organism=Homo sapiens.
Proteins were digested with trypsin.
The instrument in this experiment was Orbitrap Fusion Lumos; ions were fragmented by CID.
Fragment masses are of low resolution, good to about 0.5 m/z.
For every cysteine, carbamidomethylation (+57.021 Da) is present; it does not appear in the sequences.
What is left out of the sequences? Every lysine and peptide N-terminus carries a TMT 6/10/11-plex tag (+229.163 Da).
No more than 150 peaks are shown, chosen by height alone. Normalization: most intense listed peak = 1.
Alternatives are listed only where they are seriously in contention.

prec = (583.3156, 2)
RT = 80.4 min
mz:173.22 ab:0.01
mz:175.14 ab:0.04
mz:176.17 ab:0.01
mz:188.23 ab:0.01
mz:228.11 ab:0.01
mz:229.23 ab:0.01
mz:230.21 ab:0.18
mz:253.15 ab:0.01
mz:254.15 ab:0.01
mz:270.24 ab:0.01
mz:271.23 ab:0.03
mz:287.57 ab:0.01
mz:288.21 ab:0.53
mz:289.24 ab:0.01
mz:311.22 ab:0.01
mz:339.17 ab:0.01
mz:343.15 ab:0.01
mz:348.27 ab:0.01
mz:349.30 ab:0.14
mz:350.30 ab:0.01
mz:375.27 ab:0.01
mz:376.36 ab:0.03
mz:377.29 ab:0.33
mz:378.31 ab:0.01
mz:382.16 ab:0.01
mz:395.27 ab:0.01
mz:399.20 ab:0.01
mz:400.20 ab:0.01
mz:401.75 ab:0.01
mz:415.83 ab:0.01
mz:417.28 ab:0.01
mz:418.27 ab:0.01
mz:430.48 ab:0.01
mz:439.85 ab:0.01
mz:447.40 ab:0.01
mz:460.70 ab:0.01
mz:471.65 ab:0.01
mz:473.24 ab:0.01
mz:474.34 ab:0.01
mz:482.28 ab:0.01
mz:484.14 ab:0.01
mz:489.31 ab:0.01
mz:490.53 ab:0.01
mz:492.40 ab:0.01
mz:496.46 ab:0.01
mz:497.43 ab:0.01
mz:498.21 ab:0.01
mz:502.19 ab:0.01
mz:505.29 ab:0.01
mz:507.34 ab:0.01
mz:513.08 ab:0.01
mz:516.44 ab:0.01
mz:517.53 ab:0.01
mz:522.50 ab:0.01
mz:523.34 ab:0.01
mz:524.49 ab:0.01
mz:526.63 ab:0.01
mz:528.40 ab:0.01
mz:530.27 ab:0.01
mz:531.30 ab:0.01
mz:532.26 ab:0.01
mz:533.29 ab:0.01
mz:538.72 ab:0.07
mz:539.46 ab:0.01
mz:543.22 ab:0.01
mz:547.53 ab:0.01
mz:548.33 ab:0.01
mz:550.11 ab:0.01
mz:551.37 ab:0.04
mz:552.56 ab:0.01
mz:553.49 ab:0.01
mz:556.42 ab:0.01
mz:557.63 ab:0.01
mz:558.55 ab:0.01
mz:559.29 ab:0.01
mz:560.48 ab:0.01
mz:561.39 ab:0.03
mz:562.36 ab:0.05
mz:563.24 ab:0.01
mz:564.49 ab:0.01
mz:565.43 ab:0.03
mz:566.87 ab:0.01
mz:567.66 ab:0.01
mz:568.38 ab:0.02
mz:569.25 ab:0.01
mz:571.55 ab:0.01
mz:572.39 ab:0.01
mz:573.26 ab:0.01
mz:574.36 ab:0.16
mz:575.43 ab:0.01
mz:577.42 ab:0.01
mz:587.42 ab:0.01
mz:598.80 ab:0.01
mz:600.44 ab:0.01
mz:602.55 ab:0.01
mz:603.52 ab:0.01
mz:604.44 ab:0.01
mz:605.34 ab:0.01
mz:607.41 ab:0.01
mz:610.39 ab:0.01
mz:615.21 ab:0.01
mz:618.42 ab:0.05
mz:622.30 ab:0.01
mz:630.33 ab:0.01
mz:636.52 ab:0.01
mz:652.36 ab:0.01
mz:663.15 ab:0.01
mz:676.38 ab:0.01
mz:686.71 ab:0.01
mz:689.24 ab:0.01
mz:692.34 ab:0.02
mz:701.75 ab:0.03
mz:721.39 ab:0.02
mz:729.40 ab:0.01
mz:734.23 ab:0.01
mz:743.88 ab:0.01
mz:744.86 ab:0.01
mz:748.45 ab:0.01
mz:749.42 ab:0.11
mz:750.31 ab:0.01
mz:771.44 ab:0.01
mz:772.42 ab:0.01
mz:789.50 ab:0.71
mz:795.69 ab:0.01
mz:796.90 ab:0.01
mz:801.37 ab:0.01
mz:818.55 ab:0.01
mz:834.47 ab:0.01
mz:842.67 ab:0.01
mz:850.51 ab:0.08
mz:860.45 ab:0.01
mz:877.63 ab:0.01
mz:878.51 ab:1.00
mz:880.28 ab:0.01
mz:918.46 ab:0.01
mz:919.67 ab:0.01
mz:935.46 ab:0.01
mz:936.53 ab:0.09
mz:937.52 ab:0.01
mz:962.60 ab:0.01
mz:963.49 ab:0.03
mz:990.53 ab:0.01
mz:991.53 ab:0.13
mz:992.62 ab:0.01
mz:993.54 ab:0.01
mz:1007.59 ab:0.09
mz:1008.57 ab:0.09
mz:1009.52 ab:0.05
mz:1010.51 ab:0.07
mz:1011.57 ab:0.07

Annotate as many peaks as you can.
175.14: y1+; 288.21: y2+; 789.50: y7+; 377.29: b1+; 561.39: b3+; 618.42: b4+; 749.42: b5+; 878.51: b6+; 991.53: b7+; 271.23: y2-NH3+; 349.30: a1+; 850.51: a6+; 963.49: a7+; 574.36: prec-H2O++; 378.31: b1+ iso1; 750.31: b5+ iso1; 992.62: b7+ iso1

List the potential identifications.
FPSGMEIR
ID confidence: 99%